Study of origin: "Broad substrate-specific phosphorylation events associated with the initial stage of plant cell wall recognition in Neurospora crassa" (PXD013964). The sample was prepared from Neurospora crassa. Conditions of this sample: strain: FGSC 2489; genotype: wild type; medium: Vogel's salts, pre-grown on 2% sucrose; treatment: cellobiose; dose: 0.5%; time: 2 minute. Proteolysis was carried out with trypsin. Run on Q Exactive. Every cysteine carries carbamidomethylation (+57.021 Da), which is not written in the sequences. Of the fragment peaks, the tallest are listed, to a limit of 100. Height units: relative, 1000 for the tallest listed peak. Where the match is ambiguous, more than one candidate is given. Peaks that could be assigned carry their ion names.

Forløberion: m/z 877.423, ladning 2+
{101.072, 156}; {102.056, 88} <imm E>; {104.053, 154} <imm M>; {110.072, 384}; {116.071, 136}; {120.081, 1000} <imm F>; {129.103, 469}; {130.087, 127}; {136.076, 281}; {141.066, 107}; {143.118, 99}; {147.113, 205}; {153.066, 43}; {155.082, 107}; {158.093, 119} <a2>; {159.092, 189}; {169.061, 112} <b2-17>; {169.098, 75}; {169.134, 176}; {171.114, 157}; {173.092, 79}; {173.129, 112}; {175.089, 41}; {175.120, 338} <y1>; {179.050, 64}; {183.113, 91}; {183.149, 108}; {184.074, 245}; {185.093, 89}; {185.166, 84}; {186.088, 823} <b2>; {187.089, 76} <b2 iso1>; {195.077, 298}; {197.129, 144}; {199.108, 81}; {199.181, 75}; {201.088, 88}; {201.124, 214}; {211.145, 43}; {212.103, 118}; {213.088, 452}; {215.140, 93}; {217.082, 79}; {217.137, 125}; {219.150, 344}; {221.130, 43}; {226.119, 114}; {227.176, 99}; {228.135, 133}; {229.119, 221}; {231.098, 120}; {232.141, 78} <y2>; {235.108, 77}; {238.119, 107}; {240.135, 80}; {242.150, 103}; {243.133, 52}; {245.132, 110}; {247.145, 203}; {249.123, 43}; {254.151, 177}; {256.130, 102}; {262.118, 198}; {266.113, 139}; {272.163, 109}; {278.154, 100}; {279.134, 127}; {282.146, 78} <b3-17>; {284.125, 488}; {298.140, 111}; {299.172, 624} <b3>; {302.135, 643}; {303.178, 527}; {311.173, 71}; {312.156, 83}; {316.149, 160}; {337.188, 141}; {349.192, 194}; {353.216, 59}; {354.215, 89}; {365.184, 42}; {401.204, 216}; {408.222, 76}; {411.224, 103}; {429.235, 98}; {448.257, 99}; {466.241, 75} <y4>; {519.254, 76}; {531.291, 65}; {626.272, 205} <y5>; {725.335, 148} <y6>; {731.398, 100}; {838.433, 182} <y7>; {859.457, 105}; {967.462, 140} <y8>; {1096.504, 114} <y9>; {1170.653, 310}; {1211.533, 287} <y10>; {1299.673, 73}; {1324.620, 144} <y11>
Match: ANLMIDEELVCSFGR, probability 0.90
PTMs: only the fixed ones
Calculated mass: 1752.8175 Da
Explained intensity: 28%
Cleavages seen: 12 of 14
Protein's organism: Neurospora crassa
Precursor neutral mass: 1752.831 Da